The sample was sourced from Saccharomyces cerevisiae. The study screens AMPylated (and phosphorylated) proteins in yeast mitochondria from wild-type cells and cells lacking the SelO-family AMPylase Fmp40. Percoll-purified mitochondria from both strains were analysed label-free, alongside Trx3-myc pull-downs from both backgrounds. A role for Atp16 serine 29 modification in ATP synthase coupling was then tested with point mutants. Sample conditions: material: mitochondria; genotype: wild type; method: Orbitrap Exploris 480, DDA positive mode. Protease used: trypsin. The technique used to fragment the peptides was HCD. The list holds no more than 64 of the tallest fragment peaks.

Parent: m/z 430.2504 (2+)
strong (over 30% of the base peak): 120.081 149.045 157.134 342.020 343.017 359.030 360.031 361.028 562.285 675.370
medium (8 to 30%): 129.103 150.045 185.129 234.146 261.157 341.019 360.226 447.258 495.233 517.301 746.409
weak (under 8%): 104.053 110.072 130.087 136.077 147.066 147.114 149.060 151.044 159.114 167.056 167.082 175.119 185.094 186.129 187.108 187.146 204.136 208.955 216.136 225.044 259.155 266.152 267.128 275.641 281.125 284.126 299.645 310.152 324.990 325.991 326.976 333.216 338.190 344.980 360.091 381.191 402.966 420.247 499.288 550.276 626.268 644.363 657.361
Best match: LALN(+0.98)SVGGK [firm]
Mods: deamidation on N4
Theoretical neutral mass: 858.4811 Da
Precursor error: +6.0 ppm
Backbone bonds with an ion: 8 of 8
Protein match: Enoyl-[acyl-carrier-protein] reductase, mitochondrial (ETR1, P38071)
Position in protein: 257-265
Precursor neutral mass: 858.486 Da
Order taken from the database: none
Peaks accounted for: 129.10 (y1-H2O), 130.09 (y1-NH3), 147.11 (y1), 157.13 (a2), 185.13 (b2), 187.11 (y2-NH3), 204.14 (y2), 261.16 (y3), 338.19 (y7^2+), 360.23 (y4), 447.26 (y5), 562.29 (y6), 657.36 (y7-H2O), 675.37 (y7), 746.41 (y8)